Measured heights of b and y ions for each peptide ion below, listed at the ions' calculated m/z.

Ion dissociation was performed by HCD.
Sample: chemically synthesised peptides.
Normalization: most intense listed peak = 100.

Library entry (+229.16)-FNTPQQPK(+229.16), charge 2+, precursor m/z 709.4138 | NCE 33
  376.276,7 <y1>
  377.239,23 <b1>
  413.753,3 <y5++>
  464.277,1 <y6++>
  473.328,100 <y2>
  491.282,28 <b2>
  592.329,51 <b3>
  601.387,12 <y3>
  729.446,5 <y4>
  817.441,15 <b5>
  826.498,62 <y5>
  927.546,10 <y6>
  945.499,34 <b6>
  1041.589,14 <y7>

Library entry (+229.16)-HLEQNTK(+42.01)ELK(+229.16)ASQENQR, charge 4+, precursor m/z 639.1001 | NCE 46
  175.119,23 <y1>
  240.660,4 <b2++>
  303.178,4 <y2>
  305.182,10 <b3++>
  367.229,100 <b1>
  369.211,5 <b4++>
  417.220,13 <y3>
  480.313,35 <b2>
  595.328,10 <y8++>
  609.356,38 <b3>
  651.870,5 <y9++>
  674.322,5 <y5>
  716.391,6 <y10++>
  737.414,9 <b4>
  761.354,12 <y6>
  801.444,4 <y11++>
  832.391,11 <y7>
  851.457,5 <b5>
  952.505,9 <b6>

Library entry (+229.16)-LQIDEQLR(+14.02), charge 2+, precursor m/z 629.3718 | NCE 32
  189.135,100 <y1>
  302.219,6 <y2>
  343.254,49 <b1>
  430.277,18 <y3>
  471.313,30 <b2>
  559.320,47 <y4>
  584.397,13 <b3>
  674.347,6 <y5>
  699.424,34 <b4>
  787.431,3 <y6>
  828.466,7 <b5>
  915.489,6 <y7>
  956.525,6 <b6>
  1069.609,2 <b7>

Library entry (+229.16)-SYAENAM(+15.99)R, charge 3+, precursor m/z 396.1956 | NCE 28
  175.119,12 <y1>
  318.642,2 <y5++>
  322.154,5 <y2>
  354.161,2 <y6++>
  393.191,16 <y3>
  480.266,100 <b2>
  507.234,53 <y4>
  551.303,33 <b3>
  636.277,14 <y5>
  680.345,5 <b4>
  707.314,12 <y6>

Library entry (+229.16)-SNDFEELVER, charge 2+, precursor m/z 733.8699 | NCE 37
  175.119,100 <y1>
  304.162,10 <y2>
  317.202,17 <b1>
  403.230,9 <y3>
  431.245,8 <b2>
  516.314,37 <y4>
  546.272,87 <b3>
  645.357,24 <y5>
  693.341,25 <b4>
  774.399,7 <y6>
  822.383,48 <b5>
  921.468,60 <y7>
  951.426,92 <b6>
  1036.495,16 <y8>
  1064.510,36 <b7>
  1150.537,9 <y9>
  1163.578,10 <b8>
  1292.621,18 <b9>

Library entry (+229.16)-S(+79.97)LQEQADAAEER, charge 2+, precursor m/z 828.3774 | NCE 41
  175.119,97 <y1>
  304.162,84 <y2>
  397.169,15 <b1>
  433.204,5 <y3>
  504.241,9 <y4>
  575.278,100 <y5>
  638.311,9 <b3>
  690.305,8 <y6>
  761.342,7 <y7>
  767.354,3 <b4>
  889.401,9 <y8>
  895.412,1 <b5>
  1018.444,5 <y9>
  1146.502,3 <y10>
  1259.586,3 <y11>
  1352.593,1 <b10>

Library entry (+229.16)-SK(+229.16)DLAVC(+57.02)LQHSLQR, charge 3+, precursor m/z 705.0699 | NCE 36
  175.119,35 <y1>
  303.178,4 <y2>
  317.202,4 <b1>
  320.680,4 <y5++>
  337.734,3 <b2++>
  395.247,100 <b3++>
  416.262,5 <y3>
  441.251,2 <y7++>
  451.789,25 <b4++>
  487.308,51 <b5++>
  503.294,21 <y4>
  521.267,6 <y8++>
  536.842,34 <b6++>
  570.801,2 <y9++>
  616.857,35 <b7++>
  640.353,28 <y5>
  673.399,22 <b8++>
  737.429,25 <b9++>
  768.411,21 <y6>
  789.487,8 <b3>
  805.958,4 <b10++>
  849.474,6 <b11++>
  881.495,18 <y7>
  899.004,4 <y13++>
  970.045,18 <b13++>
  973.608,11 <b5>
  1041.526,33 <y8>
  1072.677,8 <b6>
  1140.594,14 <y9>
  1211.631,13 <y10>
  1232.707,2 <b7>
  1324.715,20 <y11>
  1345.791,3 <b8>
  1439.742,3 <y12>
  1473.850,5 <b9>

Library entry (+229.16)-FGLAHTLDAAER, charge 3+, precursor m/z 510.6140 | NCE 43
  175.119,45 <y1>
  304.162,3 <y2>
  375.199,6 <y3>
  377.239,15 <b1>
  378.224,10 <b5++>
  428.748,7 <b6++>
  434.260,65 <b2>
  446.236,66 <y4>
  542.803,5 <b8++>
  547.344,100 <b3>
  561.263,28 <y5>
  618.381,93 <b4>
  674.347,21 <y6>
  755.440,2 <b5>
  775.394,21 <y7>
  912.453,2 <y8>

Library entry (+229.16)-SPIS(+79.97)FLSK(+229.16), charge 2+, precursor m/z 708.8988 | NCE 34
  317.202,100 <b1>
  376.276,31 <y1>
  463.308,30 <y2>
  527.339,14 <b3>
  550.801,3 <y7++>
  576.392,18 <y3>
  723.460,22 <y4>
  890.459,3 <y5>

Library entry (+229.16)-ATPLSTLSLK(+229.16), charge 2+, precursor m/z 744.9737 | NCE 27
  301.207,38 <b1>
  376.276,34 <y1>
  402.255,100 <b2>
  489.360,11 <y2>
  544.350,3 <y8++>
  576.392,16 <y3>
  594.874,7 <y9++>
  612.392,11 <b4>
  689.476,8 <y4>
  699.424,8 <b5>
  790.524,8 <y5>
  800.472,6 <b6>
  877.556,10 <y6>
  913.556,6 <b7>
  1000.588,5 <b8>
  1087.692,37 <y8>
  1113.672,5 <b9>
  1188.740,11 <y9>

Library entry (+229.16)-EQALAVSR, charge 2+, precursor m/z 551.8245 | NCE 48
  175.119,68 <y1>
  262.151,14 <y2>
  359.213,34 <b1>
  361.219,7 <y3>
  432.257,10 <y4>
  487.271,59 <b2>
  545.341,7 <y5>
  558.308,100 <b3>
  616.378,9 <y6>
  671.393,59 <b4>
  742.430,31 <b5>
  744.436,14 <y7>
  841.498,2 <b6>

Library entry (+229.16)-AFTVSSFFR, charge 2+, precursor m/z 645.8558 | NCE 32
  175.119,100 <y1>
  301.207,68 <b1>
  322.187,8 <y2>
  448.276,29 <b2>
  469.256,5 <y3>
  549.323,35 <b3>
  556.288,8 <y4>
  643.320,18 <y5>
  648.392,34 <b4>
  735.424,29 <b5>
  742.388,18 <y6>
  822.456,55 <b6>
  843.436,34 <y7>
  969.524,50 <b7>
  990.504,62 <y8>
  1116.593,36 <b8>